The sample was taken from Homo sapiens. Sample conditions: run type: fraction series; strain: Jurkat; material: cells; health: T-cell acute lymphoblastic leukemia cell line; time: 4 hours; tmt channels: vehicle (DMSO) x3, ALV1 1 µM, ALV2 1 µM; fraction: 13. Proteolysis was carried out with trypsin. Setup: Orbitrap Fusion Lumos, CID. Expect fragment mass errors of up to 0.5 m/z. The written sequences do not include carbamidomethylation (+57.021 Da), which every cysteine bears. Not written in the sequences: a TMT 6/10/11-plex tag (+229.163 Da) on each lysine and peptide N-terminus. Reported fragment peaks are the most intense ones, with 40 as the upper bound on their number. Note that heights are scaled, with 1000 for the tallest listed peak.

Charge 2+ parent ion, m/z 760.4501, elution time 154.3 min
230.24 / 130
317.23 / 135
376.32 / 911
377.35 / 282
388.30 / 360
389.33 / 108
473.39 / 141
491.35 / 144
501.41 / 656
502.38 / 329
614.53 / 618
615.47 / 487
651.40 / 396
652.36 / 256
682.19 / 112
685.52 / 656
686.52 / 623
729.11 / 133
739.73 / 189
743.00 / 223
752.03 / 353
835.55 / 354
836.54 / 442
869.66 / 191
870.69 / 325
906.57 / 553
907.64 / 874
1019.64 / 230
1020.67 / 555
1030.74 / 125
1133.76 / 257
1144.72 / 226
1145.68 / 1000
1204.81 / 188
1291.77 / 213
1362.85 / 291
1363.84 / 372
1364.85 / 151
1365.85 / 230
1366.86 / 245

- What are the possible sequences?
  1. SALIAALCDK	almost certain, 99%

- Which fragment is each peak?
    317.23 b1
  376.32 y1
  377.35 y1 iso1
  388.30 b2
  389.33 b2 iso1
  473.39 a3 or y2-18
  491.35 y2
  501.41 b3
  614.53 b4
  651.40 y3
  685.52 b5
  835.55 y5
  869.66 b7
  906.57 y6
  1019.64 y7
  1144.72 b9